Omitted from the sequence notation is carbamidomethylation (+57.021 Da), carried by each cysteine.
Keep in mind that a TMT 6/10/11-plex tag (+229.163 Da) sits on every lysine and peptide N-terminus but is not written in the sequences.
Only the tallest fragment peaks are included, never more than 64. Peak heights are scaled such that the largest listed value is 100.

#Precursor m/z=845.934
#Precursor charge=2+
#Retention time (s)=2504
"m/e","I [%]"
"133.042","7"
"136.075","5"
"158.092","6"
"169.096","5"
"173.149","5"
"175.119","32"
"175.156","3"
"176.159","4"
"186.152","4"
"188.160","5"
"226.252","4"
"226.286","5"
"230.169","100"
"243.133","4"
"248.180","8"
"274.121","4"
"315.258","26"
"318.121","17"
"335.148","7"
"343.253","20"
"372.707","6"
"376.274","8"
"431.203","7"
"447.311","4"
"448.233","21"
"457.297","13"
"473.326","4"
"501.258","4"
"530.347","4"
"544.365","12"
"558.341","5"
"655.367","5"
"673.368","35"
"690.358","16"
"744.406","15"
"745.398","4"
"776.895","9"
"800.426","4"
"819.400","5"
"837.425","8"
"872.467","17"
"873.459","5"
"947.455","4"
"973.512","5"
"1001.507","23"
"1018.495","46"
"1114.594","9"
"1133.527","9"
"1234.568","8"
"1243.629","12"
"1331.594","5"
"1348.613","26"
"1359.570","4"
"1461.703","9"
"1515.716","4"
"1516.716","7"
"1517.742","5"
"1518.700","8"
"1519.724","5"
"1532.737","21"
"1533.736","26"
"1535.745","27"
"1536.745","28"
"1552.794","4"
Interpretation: INTDAQELELCR
Conf.: confident
Calculated monoisotopic mass: 1689.8559 Da
Bonds covered: 11 of 11
Protein: Isoform 2 of Protein furry homolog-like (FRYL, O94915-2)
Protein positions: 212-223
Species: Homo sapiens
Precursor neutral mass: 1689.853 Da
Residues the ladder does not order: none
Fragment assignments: 133.042: imm(C(cam)), 158.092: y1-NH3, 175.119: y1, 230.169: intact tag, 243.133: int EL, 274.121: int LC, 315.258: a1, 318.121: y2-NH3, 335.148: y2, 343.253: b1, 431.203: y3-NH3, 448.233: y3, 457.297: b2, 530.347: a3, 558.341: b3, 673.368: b4, 690.358: y5, 744.406: b5, 819.400: y6, 837.425: parent-NH3²⁺, 872.467: b6, 947.455: y7, 973.512: a7, 1001.507: b7, 1018.495: y8, 1114.594: b8, 1133.527: y9, 1234.568: y10, 1243.629: b9, 1331.594: y11-NH3, 1348.613: y11

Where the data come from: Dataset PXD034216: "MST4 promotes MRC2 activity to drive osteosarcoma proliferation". Species sampled: Homo sapiens. Experimental condition: strain: SaOS-2; material: osteosarcoma cells; tmt mix: MST4 overexpression and empty vector control, three replicates each. The proteins were cleaved with trypsin. Instrument used: Orbitrap Fusion. Fragmentation used: HCD.